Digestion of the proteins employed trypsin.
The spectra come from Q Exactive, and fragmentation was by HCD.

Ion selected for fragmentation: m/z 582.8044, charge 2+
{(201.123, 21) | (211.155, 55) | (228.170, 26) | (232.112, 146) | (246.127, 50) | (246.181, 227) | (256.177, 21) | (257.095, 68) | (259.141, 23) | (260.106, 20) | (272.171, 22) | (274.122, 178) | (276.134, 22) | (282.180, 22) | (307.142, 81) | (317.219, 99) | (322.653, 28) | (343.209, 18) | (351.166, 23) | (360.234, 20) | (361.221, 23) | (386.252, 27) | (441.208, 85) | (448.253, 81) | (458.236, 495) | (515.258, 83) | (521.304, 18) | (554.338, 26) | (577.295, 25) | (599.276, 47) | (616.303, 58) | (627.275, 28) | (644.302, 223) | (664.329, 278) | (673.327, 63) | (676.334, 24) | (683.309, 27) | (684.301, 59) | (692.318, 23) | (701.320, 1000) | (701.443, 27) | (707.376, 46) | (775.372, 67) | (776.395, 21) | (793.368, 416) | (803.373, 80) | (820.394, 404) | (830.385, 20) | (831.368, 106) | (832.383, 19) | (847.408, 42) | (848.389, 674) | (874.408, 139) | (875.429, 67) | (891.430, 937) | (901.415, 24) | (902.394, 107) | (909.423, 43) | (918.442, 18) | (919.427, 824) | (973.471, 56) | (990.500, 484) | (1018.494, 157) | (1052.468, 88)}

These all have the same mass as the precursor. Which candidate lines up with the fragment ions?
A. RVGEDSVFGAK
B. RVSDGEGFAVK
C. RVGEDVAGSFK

B. Compare the matched b and y ions: 6 for A, 16 for B and 3 for C.

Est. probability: 0.99
Peak assignments: y2-H2O (228.170), y2 (246.181), b2 (256.177), int. GFA (276.134), y3 (317.219), b6^2+ (322.653), b3 (343.209), b7^2+ (351.166), b4-NH3 (441.208), b4 (458.236), b5 (515.258), y5 (521.304), a6 (616.303), b6-NH3 (627.275), b6 (644.302), a7 (673.327), b7-H2O (683.309), b7-NH3 (684.301), b7 (701.320), y7 (707.376), a8 (820.394), b8-H2O (830.385), b8-NH3 (831.368), b8 (848.389), a9 (891.430), b9-H2O (901.415), b9-NH3 (902.394), y9 (909.423), b9 (919.427), a10 (990.500), b10 (1018.494)